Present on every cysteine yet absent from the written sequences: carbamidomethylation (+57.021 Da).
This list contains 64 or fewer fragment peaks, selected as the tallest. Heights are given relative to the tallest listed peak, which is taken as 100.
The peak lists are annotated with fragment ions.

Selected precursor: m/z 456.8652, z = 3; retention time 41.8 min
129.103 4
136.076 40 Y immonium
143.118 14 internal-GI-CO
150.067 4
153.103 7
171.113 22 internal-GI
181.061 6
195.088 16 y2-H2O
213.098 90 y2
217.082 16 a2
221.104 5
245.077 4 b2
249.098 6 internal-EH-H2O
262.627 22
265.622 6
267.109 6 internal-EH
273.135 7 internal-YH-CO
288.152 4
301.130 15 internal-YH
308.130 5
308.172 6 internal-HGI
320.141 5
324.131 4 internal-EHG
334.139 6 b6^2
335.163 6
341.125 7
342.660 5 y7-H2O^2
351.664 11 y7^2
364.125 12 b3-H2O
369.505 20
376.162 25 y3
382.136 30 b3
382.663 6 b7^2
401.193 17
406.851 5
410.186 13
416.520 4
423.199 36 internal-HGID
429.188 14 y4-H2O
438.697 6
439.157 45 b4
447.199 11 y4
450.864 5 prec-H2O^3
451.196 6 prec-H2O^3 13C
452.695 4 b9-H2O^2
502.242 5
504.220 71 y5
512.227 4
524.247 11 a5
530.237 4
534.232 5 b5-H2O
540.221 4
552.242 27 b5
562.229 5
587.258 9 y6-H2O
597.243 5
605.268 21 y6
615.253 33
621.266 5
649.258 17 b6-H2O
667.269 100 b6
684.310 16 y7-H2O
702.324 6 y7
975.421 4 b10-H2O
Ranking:
* DEHGIDPTGAYHG (99%)
Chemical formula: C58H81N17O22 | Explained intensity: 78% | Bonds covered: 10 of 12 | Neutral mass: 1367.574 Da

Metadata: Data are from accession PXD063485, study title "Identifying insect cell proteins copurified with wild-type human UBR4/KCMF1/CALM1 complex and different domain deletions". Source organism: Trichoplusia ni. Conditions of this sample: strain: High Five cells; material: purified recombinant human UBR4/KCMF1/CALM1 complex with copurified insect proteins; extract: HisTrap affinity and size-exclusion purification. Proteins were proteolysed with Asp-N. Instrument used: Orbitrap Exploris 480. Fragmentation used: HCD.